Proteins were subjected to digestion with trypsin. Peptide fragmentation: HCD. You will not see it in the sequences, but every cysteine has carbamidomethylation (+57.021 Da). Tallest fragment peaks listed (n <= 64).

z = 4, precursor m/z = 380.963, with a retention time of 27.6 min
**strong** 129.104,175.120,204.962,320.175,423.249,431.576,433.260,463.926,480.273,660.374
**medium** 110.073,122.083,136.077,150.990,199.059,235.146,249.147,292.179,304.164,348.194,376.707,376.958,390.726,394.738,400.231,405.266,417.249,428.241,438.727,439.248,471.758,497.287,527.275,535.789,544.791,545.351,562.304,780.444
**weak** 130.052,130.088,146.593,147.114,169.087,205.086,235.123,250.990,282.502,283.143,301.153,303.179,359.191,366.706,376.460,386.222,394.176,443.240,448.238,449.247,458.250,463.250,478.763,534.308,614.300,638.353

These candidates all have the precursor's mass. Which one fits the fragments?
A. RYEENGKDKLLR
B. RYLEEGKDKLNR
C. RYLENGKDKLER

C, namely RYLENGKDKLER. For the b and y ions, the match counts are 2 for A, 7 for B and 13 for C.

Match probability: 99%
Interpreted peaks: 136.077 Imm-Y, 175.120 y1, 282.502 y7^3+, 292.179 a2, 301.153 internal-GKD, 304.164 y2, 320.175 b2, 376.460 precursor-H2O^4+, 376.707 precursor-NH3^4+, 376.958 precursor-NH3^4+ isotope, 386.222 y6-NH3^2+, 394.738 y6^2+, 405.266 a3, 417.249 y3, 423.249 y7^2+, 433.260 b3, 471.758 y8-NH3^2+, 480.273 y8^2+, 534.308 a4, 535.789 y9-H2O^2+, 544.791 y9^2+, 545.351 y4, 562.304 b4, 660.374 y5